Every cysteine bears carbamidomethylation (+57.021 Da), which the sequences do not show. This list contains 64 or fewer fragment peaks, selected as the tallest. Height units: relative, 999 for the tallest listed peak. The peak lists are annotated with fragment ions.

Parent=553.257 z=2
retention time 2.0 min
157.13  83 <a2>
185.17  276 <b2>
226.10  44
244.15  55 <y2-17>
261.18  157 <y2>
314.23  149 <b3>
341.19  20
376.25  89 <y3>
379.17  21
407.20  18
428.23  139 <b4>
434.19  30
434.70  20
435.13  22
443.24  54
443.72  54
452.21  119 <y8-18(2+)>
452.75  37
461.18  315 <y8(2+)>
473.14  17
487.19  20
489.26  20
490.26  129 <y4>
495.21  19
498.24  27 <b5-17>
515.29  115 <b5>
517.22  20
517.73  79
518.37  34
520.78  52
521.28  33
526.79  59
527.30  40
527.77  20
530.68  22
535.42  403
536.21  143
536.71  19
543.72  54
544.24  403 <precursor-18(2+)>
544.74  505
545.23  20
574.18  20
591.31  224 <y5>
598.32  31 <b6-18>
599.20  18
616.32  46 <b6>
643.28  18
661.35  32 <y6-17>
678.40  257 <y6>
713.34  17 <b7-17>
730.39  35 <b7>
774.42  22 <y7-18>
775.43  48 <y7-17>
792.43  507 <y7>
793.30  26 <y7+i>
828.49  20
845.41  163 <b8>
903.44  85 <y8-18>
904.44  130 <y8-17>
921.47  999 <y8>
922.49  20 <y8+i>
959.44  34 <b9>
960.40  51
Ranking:
1) AIENSTNDNK (almost certain)
Formula: C43H72N14O20
Calculated monoisotopic mass: 1104.5047 Da
Bond coverage: 8 of 9
From protein: H(+)-transporting two-sector ATPase (AB1Y20_014614, A0AB34IDL3)
Residues: 540-549
Neutral mass: 1104.499 Da
Order taken from the database: A1-I2

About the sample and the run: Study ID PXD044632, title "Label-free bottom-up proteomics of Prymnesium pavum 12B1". Material from Prymnesium parvum was analysed. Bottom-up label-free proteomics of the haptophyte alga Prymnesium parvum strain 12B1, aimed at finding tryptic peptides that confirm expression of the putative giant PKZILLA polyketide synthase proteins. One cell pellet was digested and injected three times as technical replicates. Conditions of this sample: strain: 12B1; material: lyophilized cell pellet; extract: tryptic peptides (urea/SDS lysate). The proteins underwent trypsin digestion. For these measurements the instrument was Orbitrap Fusion and fragmentation was done by CID. Low-resolution MS/MS; allow 0.5 m/z on fragment masses.